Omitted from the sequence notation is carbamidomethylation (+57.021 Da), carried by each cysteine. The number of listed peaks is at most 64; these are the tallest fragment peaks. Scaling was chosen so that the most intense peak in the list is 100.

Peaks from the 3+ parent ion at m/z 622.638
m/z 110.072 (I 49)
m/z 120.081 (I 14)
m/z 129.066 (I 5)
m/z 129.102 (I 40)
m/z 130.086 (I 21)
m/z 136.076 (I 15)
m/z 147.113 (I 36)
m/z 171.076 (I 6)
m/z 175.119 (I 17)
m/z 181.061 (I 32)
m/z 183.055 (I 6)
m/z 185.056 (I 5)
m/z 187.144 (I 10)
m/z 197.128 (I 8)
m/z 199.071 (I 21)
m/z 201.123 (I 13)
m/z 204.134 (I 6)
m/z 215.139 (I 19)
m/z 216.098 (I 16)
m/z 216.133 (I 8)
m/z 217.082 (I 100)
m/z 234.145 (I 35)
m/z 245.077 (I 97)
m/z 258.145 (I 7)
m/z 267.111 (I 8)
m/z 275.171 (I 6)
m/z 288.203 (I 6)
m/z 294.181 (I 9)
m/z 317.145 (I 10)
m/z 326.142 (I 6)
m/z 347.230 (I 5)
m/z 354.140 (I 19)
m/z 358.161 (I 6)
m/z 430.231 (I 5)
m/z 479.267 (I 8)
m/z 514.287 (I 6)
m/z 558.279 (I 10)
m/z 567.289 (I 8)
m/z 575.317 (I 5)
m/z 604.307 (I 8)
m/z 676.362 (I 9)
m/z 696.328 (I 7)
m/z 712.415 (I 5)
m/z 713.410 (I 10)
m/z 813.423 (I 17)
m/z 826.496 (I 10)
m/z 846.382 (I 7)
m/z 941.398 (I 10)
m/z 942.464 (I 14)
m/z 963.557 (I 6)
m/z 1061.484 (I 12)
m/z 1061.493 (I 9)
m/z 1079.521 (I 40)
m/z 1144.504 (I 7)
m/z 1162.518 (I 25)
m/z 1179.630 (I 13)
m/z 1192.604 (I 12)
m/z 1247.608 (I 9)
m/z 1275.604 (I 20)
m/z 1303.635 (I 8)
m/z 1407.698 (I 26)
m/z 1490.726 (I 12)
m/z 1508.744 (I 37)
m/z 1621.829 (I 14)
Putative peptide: DEITSQIHEHTNNISK
Match probability: 99%
Theoretical neutral mass: 1864.8915 Da
Intensity explained: 65%
Measured neutral mass: 1864.892 Da
Order not fixed by the main ion series: D1-E2, S5-Q6
Identified fragments: y1 147.113, y2 234.145, y3 347.230, y5 575.317, y6 676.362, y7 813.423, y8 942.464, y9 1079.521, y10 1192.604, y12 1407.698, y13 1508.744, y14 1621.829, b2 245.077, b3 358.161, y1-H2O 129.102, y1-NH3 130.086, y2-H2O 216.133, y11-NH3 1303.635, y13-H2O 1490.726, a2 217.082, int. IT-CO 187.144, int. IT-H2O 197.128, int. IS 201.123, int. IT 215.139, int. SQ 216.098, int. HE 267.111, int. TSQ 317.145, int. ITSQ 430.231, imm H 110.072

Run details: The study's record names Spodoptera frugiperda and Trichoplusia ni. The sample: strain: Sf21; material: cells; extract: tryptic peptides, high pH reversed-phase prefractionated; method: MaxQuant Andromeda peak list, HCD FTMS. Protease: trypsin. Note that fragments of known charge are reported as if singly charged.